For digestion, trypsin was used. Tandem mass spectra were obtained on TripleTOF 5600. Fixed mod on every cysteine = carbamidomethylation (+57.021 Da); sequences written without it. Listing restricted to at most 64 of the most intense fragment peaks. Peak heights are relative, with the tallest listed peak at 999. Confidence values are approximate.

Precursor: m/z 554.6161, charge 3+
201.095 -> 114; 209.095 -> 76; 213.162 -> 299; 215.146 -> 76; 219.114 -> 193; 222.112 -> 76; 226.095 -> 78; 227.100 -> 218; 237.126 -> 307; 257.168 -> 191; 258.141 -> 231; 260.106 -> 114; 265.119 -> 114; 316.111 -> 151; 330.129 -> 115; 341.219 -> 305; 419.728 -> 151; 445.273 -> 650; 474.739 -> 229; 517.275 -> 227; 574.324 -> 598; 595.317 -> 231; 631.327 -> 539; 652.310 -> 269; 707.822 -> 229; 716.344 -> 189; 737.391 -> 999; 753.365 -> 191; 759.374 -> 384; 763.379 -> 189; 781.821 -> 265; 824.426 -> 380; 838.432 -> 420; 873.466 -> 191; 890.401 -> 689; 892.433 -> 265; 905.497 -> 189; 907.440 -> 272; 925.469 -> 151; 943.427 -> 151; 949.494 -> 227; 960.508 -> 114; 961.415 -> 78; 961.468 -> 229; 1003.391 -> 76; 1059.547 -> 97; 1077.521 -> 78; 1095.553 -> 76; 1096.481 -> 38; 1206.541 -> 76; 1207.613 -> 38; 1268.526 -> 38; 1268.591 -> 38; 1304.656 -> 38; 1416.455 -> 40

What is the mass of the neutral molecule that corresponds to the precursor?
It comes to 1660.826 Da, via (m/z − 1.00728) × 3.

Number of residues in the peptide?
Residue count: 15.

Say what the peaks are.
445.273	y4
574.324	y5 +E
737.391	y6 +Y
838.432	y7 +T
419.728	y7++
1095.553	y10 +EGA
213.162	b2 +IV
341.219	b3 +Q
753.365	b7
824.426	b8 +A
925.469	b9 +T
258.141	y2-NH3
892.433	y8-NH3
474.739	y9-H2O++
1077.521	y10-H2O
1206.541	y11-H2O
652.310	y12-H2O++
716.344	y13-H2O++
907.440	b9-H2O
237.126	int. TY-CO
265.119	int. TY

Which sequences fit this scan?
1. IVQPEEGATYEGIQK	99%

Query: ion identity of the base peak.
The identity of the m/z 737.391 peak is y6: the last 6 residues (YEGIQK), charge 1+.

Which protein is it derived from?
10-formyltetrahydrofolate dehydrogenase (ALDH1L1, A0A8C7PB07), residues 205 to 219 (other genes whose proteins hold it: 1).

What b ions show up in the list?
b2, b3, b7, b8 and b9.

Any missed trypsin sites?
None were missed.